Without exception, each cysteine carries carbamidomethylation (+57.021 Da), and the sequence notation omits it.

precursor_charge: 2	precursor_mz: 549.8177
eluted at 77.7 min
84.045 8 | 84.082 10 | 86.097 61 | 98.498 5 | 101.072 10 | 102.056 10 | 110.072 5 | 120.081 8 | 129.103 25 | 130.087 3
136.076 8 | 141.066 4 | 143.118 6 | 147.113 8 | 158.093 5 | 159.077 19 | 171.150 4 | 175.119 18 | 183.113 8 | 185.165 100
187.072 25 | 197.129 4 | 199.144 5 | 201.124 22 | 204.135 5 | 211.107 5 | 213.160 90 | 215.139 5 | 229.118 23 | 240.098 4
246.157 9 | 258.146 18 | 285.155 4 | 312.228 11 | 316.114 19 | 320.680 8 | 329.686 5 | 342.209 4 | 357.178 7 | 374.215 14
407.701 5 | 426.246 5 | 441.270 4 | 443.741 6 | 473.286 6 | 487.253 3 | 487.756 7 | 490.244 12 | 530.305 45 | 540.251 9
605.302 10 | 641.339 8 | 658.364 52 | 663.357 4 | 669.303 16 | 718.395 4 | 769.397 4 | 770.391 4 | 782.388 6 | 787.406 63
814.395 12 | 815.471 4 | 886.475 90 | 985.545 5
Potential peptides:
1. LVVEQGVQAR	99%
Monoisotopic mass: 1097.6193 Da
Matched intensity: 70%
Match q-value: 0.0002
Precursor neutral mass: 1097.621 Da
Residues whose order the peaks leave open: none
Fragment annotation:
immonium E-H2O: 84.045
immonium L/I: 86.097
immonium Q: 101.072
immonium E: 102.056
y1-NH3: 158.093
int(VV-CO): 171.150
y1: 175.119
a2: 185.165
int(VV): 199.144
int(VE-CO): 201.124
int(VE-H2O): 211.107
b2: 213.160
int(VE): 229.118
y2: 246.157
int(QGV): 285.155
b3: 312.228
y6++: 329.686
int(VEQ): 357.178
y3: 374.215
b4: 441.270
y8++: 443.741
y4: 473.286
y5: 530.305
y6-NH3: 641.339
y6: 658.364
y7-H2O: 769.397
y7: 787.406
y8: 886.475
y9: 985.545

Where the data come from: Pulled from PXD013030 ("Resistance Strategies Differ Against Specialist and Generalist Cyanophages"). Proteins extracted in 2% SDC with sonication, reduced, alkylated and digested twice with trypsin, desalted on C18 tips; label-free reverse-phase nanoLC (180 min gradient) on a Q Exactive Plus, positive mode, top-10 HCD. The proteins were cleaved with trypsin. Fragmentation: HCD.